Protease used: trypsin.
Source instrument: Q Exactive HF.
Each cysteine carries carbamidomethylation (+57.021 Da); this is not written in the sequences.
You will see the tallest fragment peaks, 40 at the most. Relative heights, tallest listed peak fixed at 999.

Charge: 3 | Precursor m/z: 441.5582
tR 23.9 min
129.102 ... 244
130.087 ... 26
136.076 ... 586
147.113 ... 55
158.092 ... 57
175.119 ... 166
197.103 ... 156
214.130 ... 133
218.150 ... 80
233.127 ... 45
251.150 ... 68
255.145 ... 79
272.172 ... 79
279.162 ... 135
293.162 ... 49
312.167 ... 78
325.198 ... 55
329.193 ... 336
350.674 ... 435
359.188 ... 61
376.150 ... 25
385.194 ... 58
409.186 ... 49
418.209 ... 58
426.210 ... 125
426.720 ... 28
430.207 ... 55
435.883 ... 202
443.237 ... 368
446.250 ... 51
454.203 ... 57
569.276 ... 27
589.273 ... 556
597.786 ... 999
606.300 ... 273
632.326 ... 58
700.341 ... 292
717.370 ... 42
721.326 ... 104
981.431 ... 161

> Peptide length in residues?
11 amino acid residues.

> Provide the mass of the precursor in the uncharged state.
It is 1321.653 Da, since (m/z − 1.00728) × 3 gives that value.

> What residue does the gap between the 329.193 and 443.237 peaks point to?
The residue mass of asparagine (N) is 114.043, which matches the gap of 114.044.

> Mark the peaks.
175.119  y1
272.172  y2
329.193  y3
443.237  y4
606.300  y5
721.326  y6
569.276  y9++
597.786  y10++
717.370  b6
359.188  b6++
158.092  y1-NH3
255.145  y2-NH3
312.167  y3-NH3
426.210  y4-NH3
589.273  y5-NH3
325.198  b3-NH3
293.162  b5-NH3++
700.341  b6-NH3
350.674  b6-NH3++
435.883  parent-NH3+++
214.130  int(GR)
376.150  int(PYD)
136.076  Y immonium

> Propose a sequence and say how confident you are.
KGRPYDYNGPR
Chance of being right: 0.99
Next best: none close

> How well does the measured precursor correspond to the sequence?
theoretical_mz=441.5582; error=0.0 ppm.

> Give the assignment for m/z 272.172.
That's y2 at m/z 272.172, in other words the last 2 residues (PR), charge 1+.

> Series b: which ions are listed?
b6.

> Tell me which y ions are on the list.
y1, y2, y3, y4, y5, y6, y9 and y10.